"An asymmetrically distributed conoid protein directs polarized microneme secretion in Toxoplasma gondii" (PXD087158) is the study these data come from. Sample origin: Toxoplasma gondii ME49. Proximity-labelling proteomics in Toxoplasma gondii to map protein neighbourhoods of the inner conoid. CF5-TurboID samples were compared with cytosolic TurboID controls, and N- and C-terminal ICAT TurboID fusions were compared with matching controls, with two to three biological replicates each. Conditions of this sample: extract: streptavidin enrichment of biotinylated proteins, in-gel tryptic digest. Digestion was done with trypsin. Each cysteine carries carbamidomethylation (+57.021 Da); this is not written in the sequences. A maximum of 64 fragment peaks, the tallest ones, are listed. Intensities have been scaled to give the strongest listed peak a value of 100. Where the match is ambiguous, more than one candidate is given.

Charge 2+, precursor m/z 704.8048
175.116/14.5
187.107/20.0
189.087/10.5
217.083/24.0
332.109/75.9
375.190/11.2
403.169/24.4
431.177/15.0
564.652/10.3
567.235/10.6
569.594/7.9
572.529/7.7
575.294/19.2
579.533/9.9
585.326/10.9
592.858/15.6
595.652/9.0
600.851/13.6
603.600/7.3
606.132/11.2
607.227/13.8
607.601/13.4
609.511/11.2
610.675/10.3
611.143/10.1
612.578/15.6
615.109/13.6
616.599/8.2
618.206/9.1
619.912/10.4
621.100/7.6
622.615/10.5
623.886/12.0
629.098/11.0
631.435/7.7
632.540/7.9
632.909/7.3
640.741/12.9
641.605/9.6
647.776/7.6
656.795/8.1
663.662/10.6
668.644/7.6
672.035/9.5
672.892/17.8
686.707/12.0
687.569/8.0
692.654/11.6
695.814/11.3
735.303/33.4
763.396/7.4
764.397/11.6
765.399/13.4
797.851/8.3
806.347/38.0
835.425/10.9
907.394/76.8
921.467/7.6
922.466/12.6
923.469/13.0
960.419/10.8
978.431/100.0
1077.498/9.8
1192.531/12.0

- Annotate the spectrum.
  175.116 = y1, 735.303 = y6, 806.347 = y7, 907.394 = y8, 978.431 = y9, 1077.498 = y10, 1192.531 = y11, 217.083 = b2, 332.109 = b3, 431.177 = b4, 960.419 = y9-H2O, 189.087 = a2

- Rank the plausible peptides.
  SEDVATACAEAER, probability 99%

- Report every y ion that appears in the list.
  y1, y6, y7, y8, y9, y10 and y11.

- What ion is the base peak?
  The annotation at m/z 978.431 is y9, which stands for the last 9 residues (ATACAEAER), charge 1+.

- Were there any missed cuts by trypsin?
  Missed sites: 0.

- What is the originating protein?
  Peptidase family T4 protein (TGME49_232060, A0A125YFN2), residues 167 to 179.